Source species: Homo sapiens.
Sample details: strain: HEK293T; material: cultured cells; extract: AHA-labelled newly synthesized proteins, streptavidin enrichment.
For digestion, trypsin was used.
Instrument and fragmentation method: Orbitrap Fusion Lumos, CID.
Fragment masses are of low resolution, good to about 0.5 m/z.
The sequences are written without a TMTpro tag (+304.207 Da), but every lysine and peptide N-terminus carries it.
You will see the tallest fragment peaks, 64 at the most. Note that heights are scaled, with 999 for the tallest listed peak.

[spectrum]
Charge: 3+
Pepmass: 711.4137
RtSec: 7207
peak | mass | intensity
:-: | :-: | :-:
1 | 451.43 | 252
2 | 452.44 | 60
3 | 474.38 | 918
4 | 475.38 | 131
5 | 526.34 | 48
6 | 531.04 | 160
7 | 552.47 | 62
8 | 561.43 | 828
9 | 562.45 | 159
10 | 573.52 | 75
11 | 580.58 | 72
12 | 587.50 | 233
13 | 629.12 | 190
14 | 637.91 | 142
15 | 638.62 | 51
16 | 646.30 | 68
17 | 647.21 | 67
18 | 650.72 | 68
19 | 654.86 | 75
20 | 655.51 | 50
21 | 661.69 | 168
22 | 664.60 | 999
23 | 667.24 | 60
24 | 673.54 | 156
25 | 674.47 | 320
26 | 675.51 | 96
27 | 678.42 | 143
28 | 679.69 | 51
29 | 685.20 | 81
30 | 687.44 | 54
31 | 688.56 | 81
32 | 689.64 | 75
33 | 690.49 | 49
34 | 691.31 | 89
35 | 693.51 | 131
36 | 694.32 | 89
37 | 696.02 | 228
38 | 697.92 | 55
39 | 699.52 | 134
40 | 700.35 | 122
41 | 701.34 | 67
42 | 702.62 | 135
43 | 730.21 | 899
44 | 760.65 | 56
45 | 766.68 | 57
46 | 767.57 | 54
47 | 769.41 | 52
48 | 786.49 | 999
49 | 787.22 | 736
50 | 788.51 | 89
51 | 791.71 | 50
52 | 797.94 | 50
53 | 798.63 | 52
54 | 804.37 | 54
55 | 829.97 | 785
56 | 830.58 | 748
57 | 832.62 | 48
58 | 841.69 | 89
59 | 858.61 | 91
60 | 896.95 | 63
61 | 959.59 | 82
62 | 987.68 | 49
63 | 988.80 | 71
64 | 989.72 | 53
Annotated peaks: 664.60 is b12-H2O²⁺ | 786.49 is b14²⁺ | 474.38 is y4 | 730.21 is b13²⁺ | 561.43 is y5 | 829.97 is b15²⁺ | 674.47 is y6 | 587.50 is b10²⁺ | 629.12 is b11-H2O²⁺ | 531.04 is b9²⁺ | 562.45 is y5 isotope | 673.54 is b12²⁺ | 637.91 is b11²⁺ | 475.38 is y4 isotope | 675.51 is y6 isotope | 858.61 is y8 | 959.59 is y9 | 688.56 is b5 | 832.62 is b7
Top candidate: AAGLAGSDLITALISPTTR (0.99)
Elemental formula: C87[13C]7H163N23[15N]2O30; Monoisotopic mass: 2131.2173 Da; Mass error: +0.9 ppm; Matched intensity: 59%; Bonds covered: 9 of 18; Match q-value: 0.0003; Organism: Homo sapiens; Precursor neutral mass: 2131.219 Da